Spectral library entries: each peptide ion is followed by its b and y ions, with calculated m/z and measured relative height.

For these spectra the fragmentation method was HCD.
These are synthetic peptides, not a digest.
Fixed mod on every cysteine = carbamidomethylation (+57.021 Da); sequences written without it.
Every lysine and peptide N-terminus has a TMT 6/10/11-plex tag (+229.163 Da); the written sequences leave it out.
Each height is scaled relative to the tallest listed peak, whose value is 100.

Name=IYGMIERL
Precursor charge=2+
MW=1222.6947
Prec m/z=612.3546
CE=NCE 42
132.1019 (I=5) "y(1)+"; 288.2030 (I=36) "y(2)+"; 343.2543 (I=51) "b(1)+"; 417.2456 (I=9) "y(3)+"; 506.3176 (I=20) "b(2)+"; 530.3297 (I=4) "y(4)+"
546.8073 (I=6) "b(7)++"; 563.3391 (I=73) "b(3)+"; 661.3702 (I=4) "y(5)+"; 694.3796 (I=100) "b(4)+"; 718.3916 (I=15) "y(6)+"; 807.4636 (I=28) "b(5)+"
881.4550 (I=41) "y(7)+"; 936.5062 (I=20) "b(6)+"
//

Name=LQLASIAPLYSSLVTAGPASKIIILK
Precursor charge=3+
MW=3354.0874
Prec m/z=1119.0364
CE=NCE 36
343.2543 (I=18) "b(1)+"; 376.2757 (I=31) "y(1)+"; 471.3128 (I=26) "b(2)+"; 489.3598 (I=16) "y(2)+"; 584.3969 (I=16) "b(3)+"; 602.4438 (I=16) "y(3)+"
636.9546 (I=3) "y(7)++"; 655.4340 (I=25) "b(4)+"; 715.5280 (I=11) "y(4)+"; 720.9995 (I=23) "y(9)++"; 742.4661 (I=33) "b(5)+"; 749.5103 (I=31) "y(10)++"
785.0288 (I=13) "y(11)++"; 828.6120 (I=9) "y(5)+"; 835.5527 (I=21) "y(12)++"; 855.5501 (I=37) "b(6)+"; 885.0869 (I=10) "y(13)++"; 926.5872 (I=100) "b(7)+"
941.6289 (I=4) "y(14)++"; 985.1449 (I=4) "y(15)++"; 1028.6609 (I=6) "y(16)++"; 1136.7241 (I=22) "b(9)+"; 1185.8699 (I=5) "y(6)+"; 1215.2610 (I=29) "y(19)++"
1250.7795 (I=19) "y(20)++"; 1264.2487 (I=4) "b(21)++"; 1272.9019 (I=7) "y(7)+"; 1299.7874 (I=8) "b(10)+"; 1307.3217 (I=4) "y(21)++"; 1320.7906 (I=4) "b(22)++"
1350.8376 (I=5) "y(22)++"; 1377.3326 (I=6) "b(23)++"; 1386.8195 (I=6) "b(11)+"; 1440.9918 (I=15) "y(9)+"; 1442.8982 (I=6) "y(24)++"; 1473.8514 (I=4) "b(12)+"
1498.0133 (I=27) "y(10)+"; 1569.0504 (I=11) "y(11)+"; 1670.0980 (I=16) "y(12)+"
//

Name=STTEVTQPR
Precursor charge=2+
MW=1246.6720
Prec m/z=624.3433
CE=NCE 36
272.1717 (I=8) "y(2)+"; 317.2022 (I=37) "b(1)+"; 365.1981 (I=13) "y(6)++"; 400.2303 (I=4) "y(3)+"; 418.2499 (I=21) "b(2)+"; 466.2458 (I=9) "y(8)++"
501.2780 (I=13) "y(4)+"; 519.2976 (I=18) "b(3)+"; 600.3464 (I=11) "y(5)+"; 729.3890 (I=45) "y(6)+"; 747.4086 (I=100) "b(5)+"; 830.4366 (I=40) "y(7)+"
931.4843 (I=52) "y(8)+"
//

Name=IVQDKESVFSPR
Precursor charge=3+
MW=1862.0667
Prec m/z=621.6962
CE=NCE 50
175.1190 (I=97) "y(1)+"; 272.1717 (I=55) "y(2)+"; 343.2543 (I=100) "b(1)+"; 359.2037 (I=20) "y(3)+"; 442.3227 (I=55) "b(2)+"; 506.2722 (I=20) "y(4)+"
521.8367 (I=18) "b(5)++"; 570.3813 (I=20) "b(3)+"; 586.3580 (I=20) "b(6)++"; 589.8402 (I=7) "y(8)++"; 605.3406 (I=8) "y(5)+"; 629.8740 (I=17) "b(7)++"
685.4082 (I=48) "b(4)+"; 692.3726 (I=34) "y(6)+"; 821.4152 (I=10) "y(7)+"
//

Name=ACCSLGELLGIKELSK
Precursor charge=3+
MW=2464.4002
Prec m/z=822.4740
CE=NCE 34
301.2073 (I=54) "b(1)+"; 376.2757 (I=76) "y(1)+"; 461.2380 (I=19) "b(2)+"; 463.3078 (I=58) "y(2)+"; 531.8498 (I=54) "y(5)++"; 576.3918 (I=45) "y(3)+"
588.3918 (I=32) "y(6)++"; 616.9026 (I=100) "y(7)++"; 621.2686 (I=18) "b(3)+"; 673.4446 (I=38) "y(8)++"; 705.4344 (I=44) "y(4)+"; 708.3007 (I=18) "b(4)+"
729.9866 (I=49) "y(9)++"; 794.5079 (I=19) "y(10)++"; 878.4062 (I=10) "b(6)+"; 879.5607 (I=17) "y(12)++"; 880.9938 (I=38) "b(12)++"; 923.0767 (I=18) "y(13)++"
945.5151 (I=38) "b(13)++"; 1002.0571 (I=19) "b(14)++"; 1003.0920 (I=20) "y(14)++"; 1007.4488 (I=43) "b(7)+"; 1045.5731 (I=12) "b(15)++"; 1062.6923 (I=23) "y(5)+"
1083.1073 (I=24) "y(15)++"; 1120.5328 (I=19) "b(8)+"; 1232.7979 (I=23) "y(7)+"; 1345.8820 (I=8) "y(8)+"; 1403.7224 (I=5) "b(11)+"
//

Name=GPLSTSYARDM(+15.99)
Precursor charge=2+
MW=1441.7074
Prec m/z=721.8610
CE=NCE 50
166.0532 (I=7) "y(1)+"; 281.0802 (I=7) "y(2)+"; 287.1917 (I=100) "b(1)+"; 384.2444 (I=19) "b(2)+"; 497.3285 (I=67) "b(3)+"; 581.8245 (I=6) "b(9)++"
584.3605 (I=60) "b(4)+"; 685.4082 (I=31) "b(5)+"; 772.4402 (I=47) "b(6)+"; 935.5035 (I=14) "b(7)+"; 1006.5406 (I=8) "b(8)+"
//

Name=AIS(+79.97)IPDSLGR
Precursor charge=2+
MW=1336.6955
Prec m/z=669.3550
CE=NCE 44
175.1190 (I=49) "y(1)+"; 232.1404 (I=12) "y(2)+"; 301.2073 (I=64) "b(1)+"; 345.2245 (I=7) "y(3)+"; 379.2138 (I=1) "y(7)++"; 414.2914 (I=22) "b(2)+"
432.2565 (I=100) "y(4)+"; 547.2834 (I=3) "y(5)+"; 644.3362 (I=19) "y(6)+"; 757.4203 (I=5) "y(7)+"
//